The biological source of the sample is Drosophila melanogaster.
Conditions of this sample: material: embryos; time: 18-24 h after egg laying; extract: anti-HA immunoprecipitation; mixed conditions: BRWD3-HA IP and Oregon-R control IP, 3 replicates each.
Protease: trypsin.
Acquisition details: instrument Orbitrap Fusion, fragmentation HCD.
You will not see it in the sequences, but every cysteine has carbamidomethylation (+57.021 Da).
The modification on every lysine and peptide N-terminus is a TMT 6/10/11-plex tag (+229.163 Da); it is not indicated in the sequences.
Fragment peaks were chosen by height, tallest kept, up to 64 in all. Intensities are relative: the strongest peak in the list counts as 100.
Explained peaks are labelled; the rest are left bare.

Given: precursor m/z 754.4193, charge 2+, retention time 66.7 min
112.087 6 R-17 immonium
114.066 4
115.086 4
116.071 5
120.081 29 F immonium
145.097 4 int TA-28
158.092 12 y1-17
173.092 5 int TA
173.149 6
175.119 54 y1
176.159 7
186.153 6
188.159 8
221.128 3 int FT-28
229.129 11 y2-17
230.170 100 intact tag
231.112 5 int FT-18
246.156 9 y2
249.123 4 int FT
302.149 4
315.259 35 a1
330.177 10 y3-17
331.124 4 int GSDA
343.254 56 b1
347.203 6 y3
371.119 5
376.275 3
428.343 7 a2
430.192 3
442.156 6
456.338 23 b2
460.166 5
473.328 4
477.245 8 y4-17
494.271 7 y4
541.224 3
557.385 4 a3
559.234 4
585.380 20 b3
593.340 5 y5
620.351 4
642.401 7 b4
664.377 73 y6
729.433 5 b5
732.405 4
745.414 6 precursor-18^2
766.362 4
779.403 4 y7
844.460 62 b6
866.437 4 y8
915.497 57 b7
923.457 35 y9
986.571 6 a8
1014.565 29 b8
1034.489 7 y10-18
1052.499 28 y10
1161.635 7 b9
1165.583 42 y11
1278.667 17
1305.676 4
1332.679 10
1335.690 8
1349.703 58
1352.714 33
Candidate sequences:
#1 LIEGSDAVFTAR, 99%
Mods: only the fixed ones
Formula: C64[13C]4H111N16[15N]O21
Precursor mass error: -0.3 ppm
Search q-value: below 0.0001
Organism: Drosophila melanogaster
Observed mass: 1506.824 Da
Order not fixed by the main ion series: none